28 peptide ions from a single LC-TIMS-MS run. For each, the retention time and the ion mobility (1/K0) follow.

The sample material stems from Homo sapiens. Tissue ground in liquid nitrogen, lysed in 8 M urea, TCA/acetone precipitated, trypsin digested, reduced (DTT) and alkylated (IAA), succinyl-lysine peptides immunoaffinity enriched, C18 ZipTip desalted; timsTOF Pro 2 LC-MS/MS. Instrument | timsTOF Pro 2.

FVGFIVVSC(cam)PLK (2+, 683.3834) RT 52.7 min; 1/K0 = 0.993
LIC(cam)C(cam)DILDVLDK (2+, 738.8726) RT 55.1 min; 1/K0 = 1.020
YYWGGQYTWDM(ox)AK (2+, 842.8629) RT 40.8 min; 1/K0 = 1.075
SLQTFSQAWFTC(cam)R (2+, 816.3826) RT 49.8 min; 1/K0 = 1.062
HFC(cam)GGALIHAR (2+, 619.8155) RT 14.3 min; 1/K0 = 0.971
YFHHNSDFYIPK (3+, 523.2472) RT 22.9 min; 1/K0 = 0.851
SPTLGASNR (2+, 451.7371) RT 8.3 min; 1/K0 = 0.807
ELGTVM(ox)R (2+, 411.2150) RT 9.6 min; 1/K0 = 0.776
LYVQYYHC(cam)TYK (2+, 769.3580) RT 23.2 min; 1/K0 = 1.054
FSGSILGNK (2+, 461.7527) RT 23.6 min; 1/K0 = 0.808
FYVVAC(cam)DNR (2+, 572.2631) RT 23.5 min; 1/K0 = 0.905
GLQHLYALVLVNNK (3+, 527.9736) RT 45.0 min; 1/K0 = 0.847
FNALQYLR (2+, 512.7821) RT 43.4 min; 1/K0 = 0.879
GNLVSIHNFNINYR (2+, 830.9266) RT 38.4 min; 1/K0 = 1.105
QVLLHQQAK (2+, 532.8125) RT 8.1 min; 1/K0 = 0.893
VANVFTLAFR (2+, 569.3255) RT 52.1 min; 1/K0 = 0.880
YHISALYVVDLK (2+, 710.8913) RT 43.7 min; 1/K0 = 1.026
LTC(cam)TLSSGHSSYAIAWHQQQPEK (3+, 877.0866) RT 26.2 min; 1/K0 = 1.146
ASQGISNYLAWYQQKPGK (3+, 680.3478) RT 40.5 min; 1/K0 = 0.908
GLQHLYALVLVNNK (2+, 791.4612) RT 45.0 min; 1/K0 = 1.102
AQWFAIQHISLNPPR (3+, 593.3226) RT 47.4 min; 1/K0 = 0.869
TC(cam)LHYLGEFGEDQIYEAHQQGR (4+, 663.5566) RT 35.9 min; 1/K0 = 0.891
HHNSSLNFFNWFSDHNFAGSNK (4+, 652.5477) RT 48.7 min; 1/K0 = 0.928
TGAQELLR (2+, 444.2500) RT 18.5 min; 1/K0 = 0.815
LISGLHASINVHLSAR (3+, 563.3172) RT 32.3 min; 1/K0 = 0.873
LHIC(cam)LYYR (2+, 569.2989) RT 32.3 min; 1/K0 = 0.927
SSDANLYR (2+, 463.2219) RT 10.1 min; 1/K0 = 0.844
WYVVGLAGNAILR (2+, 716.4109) RT 53.8 min; 1/K0 = 1.034